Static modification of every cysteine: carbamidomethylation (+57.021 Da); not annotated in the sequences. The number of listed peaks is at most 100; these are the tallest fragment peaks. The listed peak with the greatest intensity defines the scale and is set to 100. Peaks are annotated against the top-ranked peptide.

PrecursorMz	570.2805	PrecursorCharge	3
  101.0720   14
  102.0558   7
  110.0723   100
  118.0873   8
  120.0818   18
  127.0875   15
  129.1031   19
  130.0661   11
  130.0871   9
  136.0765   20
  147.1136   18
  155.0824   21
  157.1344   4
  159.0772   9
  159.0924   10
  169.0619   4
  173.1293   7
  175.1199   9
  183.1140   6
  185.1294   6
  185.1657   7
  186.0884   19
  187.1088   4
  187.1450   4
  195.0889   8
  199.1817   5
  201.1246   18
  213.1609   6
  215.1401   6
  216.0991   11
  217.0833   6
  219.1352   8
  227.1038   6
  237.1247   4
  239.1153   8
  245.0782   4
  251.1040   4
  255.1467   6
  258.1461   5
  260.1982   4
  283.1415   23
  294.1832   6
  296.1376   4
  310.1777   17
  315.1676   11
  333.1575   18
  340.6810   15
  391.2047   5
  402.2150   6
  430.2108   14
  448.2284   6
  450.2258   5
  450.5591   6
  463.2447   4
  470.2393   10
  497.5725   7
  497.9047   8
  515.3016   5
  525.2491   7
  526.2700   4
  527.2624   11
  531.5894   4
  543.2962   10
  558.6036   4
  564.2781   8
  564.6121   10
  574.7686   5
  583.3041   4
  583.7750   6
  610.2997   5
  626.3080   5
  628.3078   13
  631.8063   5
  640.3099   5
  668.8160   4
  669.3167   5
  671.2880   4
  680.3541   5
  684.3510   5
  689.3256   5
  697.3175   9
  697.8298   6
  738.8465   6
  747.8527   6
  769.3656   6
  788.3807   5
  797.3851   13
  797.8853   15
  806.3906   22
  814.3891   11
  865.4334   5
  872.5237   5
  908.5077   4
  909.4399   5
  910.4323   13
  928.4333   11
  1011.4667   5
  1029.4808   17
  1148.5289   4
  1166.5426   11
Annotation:
y1: 118.09
y2: 219.14
y5: 470.24
y6: 527.26
y7: 628.31
y8: 814.39
y9: 928.43
y10: 1029.48
y11: 1166.54
y11++: 583.78
y12++: 640.31
y15++: 806.39
b2: 155.08
b3: 283.14
b4: 430.21
b5: 543.30
b6: 680.35
b6++: 340.68
b7++: 391.20
b8++: 448.23
y2-H2O: 201.12
y3-H2O: 258.15
y4-H2O: 315.17
y7-H2O: 610.30
y10-H2O: 1011.47
y11-H2O: 1148.53
y11-H2O++: 574.77
y12-NH3++: 631.81
y14-NH3++: 769.37
y15-H2O++: 797.39
y15-NH3++: 797.89
b5-NH3: 526.27
a2: 127.09
a3: 255.15
a4: 402.22
a5: 515.30
p-H2O+++: 564.28
TG internal: 159.08
GQ internal: 186.09
GH internal: 195.09
TN internal: 216.10
HT internal: 239.12
TGH internal: 296.14
GQF internal: 333.16
imm Q: 101.07
imm H: 110.07
imm F: 120.08
imm W: 159.09
p-H2O+++ iso1: 564.61
First choice: PGQFIHTNWTGHGGTV (very high)
Modified residues: none
Elemental formula: C77H109N23O22
Theoretical neutral mass: 1707.8118 Da
Precursor error: +4.6 ppm
Matched intensity: 63%
Species: Homo sapiens
Order not shown by the fragments: H12-G14

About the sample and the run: The sample derives from Homo sapiens. The sample: material: saliva; clinical group: healthy. Ion dissociation was performed by HCD.